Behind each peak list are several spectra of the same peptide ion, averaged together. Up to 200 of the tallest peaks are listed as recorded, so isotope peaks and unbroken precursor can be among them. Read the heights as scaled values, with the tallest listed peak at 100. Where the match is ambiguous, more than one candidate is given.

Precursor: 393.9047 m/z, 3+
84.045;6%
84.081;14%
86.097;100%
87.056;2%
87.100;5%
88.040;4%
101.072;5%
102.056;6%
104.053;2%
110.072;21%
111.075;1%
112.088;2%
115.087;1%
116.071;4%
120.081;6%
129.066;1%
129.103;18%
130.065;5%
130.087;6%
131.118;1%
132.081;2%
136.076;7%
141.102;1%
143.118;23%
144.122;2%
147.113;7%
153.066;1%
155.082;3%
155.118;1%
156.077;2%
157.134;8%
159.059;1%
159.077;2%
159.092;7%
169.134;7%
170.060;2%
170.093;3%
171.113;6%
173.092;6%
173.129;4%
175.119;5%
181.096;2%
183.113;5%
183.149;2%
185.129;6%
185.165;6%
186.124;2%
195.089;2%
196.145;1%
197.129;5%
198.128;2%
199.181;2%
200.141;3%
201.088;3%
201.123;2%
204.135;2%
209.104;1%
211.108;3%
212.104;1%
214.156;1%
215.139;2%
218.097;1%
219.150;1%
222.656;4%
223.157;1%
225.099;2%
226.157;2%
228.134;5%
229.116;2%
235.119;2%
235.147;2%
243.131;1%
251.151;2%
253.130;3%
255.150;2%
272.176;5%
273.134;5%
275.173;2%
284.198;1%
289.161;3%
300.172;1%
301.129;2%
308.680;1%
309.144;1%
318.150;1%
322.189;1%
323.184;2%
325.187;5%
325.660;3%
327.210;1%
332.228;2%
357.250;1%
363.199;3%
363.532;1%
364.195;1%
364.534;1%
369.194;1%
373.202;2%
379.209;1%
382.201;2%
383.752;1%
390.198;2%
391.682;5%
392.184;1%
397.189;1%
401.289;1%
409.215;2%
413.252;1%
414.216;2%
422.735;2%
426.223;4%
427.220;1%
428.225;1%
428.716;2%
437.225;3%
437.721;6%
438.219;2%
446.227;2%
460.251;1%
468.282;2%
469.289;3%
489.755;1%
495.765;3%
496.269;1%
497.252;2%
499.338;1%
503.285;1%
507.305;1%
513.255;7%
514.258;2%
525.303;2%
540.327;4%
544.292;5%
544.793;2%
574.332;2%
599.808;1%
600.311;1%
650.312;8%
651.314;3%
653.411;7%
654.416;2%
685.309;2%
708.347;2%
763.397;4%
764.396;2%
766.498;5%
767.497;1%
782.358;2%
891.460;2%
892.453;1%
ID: LNWLLAHGKK
How sure: 0.99
PTMs: none | Molecular formula: C56H90N16O12 | Monoisotopic mass: 1178.6924 Da | Cleavages seen: 7 of 9 | From protein: Oxalyl-CoA decarboxylase (oxc, P0AFI0) | Order not fixed by the main ion series: L1-N2, G8-K9
Annotation:
mz,ion
86.10,L/I immonium
110.07,H immonium
129.10,y1-18
84.08,K-17 immonium
159.09,W immonium
147.11,y1
653.41,y6
130.09,y1-17
87.10,L/I immonium isotope
228.13,b2
766.50,y7
540.33,y5
211.11,b2-17
469.29,y4
200.14,a2
525.30,y9-17^2+
332.23,y3
654.42,y6 isotope
323.18,internal HGK
414.22,b3
87.06,N immonium
235.15,y4^2+
468.28,y8-17^2+
767.50,y7 isotope
413.25,internal WLL
397.19,b3-17
327.21,y6^2+
379.21,internal LAHG
322.19,internal LAH
383.75,y7^2+
111.08,H immonium isotope

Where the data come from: Origin (species): Escherichia coli. Fragmentation: HCD.